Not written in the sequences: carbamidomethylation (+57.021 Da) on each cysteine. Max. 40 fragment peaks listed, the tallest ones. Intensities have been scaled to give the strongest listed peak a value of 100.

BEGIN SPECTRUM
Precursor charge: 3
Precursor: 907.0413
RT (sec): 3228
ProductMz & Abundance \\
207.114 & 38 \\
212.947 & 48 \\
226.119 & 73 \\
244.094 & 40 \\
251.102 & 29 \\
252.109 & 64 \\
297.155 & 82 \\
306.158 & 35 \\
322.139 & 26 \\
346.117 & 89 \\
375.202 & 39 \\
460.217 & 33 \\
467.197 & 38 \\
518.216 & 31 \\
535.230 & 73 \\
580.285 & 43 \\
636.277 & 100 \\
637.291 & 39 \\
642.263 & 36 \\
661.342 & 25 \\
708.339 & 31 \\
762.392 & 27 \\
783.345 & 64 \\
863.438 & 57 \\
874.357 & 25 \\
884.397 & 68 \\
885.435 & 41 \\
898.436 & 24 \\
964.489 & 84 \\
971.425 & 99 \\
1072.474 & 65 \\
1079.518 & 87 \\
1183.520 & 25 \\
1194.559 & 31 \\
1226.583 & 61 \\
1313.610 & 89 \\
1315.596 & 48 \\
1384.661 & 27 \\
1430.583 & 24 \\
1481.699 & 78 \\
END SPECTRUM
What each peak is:
m/z 375.202: y3
m/z 535.230: y4
m/z 636.277: y5
m/z 783.345: y6
m/z 884.397: y7
m/z 971.425: y8
m/z 1072.474: y9
m/z 1430.583: y12
m/z 346.117: b3
m/z 642.263: b6
m/z 874.357: b8-H2O
m/z 297.155: int PQA
m/z 322.139: int AYS
m/z 460.217: int PQAY
Proposed sequence: NACPQAYSYAYDDQTSTFTCNNK
Match confidence: fairly high
Could also be: n/a
Elemental formula: C114H163N31O43S2 | Monoisotopic mass: 2718.0962 Da | Precursor error: +2.1 ppm | From protein: Thaumatin-like protein (DPMN_098697, A0A9D4LCL7) | Position in protein: 206-228 | Residues whose order the peaks leave open: N1-C3, P4-A6, Y7-Y11, D12-Q14, N21-K23

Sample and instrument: This sample is of Dreissena polymorpha origin. Proteins were cut into peptides with trypsin. Mass spectrometer: Q Exactive.